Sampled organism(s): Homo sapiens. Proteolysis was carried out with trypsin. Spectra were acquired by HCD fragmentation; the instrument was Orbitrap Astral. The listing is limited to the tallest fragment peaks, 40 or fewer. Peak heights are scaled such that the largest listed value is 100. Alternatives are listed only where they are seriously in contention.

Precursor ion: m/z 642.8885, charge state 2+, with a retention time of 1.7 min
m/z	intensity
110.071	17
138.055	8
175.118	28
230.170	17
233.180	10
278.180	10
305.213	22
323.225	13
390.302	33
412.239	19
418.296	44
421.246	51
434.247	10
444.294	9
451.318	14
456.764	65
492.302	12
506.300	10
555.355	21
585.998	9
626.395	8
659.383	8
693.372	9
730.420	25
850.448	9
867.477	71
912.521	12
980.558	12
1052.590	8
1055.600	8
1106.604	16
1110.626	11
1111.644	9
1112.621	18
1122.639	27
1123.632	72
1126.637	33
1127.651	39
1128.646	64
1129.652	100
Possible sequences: {"[TMTpro]-IHASQAVVR": "99%"}
Formula: C50[13C]7H98N16[15N]2O15 | Monoisotopic mass: 1283.7635 Da | Precursor mass error: -0.8 ppm | Share of listed intensity explained: 47% | Bond coverage: 7 of 8 | Protein's organism: Homo sapiens
Fragment annotation: 110.071 [imm. H] | 175.118 [y1] | 305.213 [tag ion] | 390.302 [a1] | 412.239 [b5-H2O 2+] | 418.296 [b1] | 421.246 [b5 2+] | 434.247 [y8 2+] | 444.294 [y4] | 456.764 [b6 2+] | 506.300 [b7 2+] | 555.355 [b2] | 626.395 [b3] | 659.383 [y6] | 730.420 [y7] | 850.448 [y8-NH3] | 867.477 [y8] | 912.521 [b6]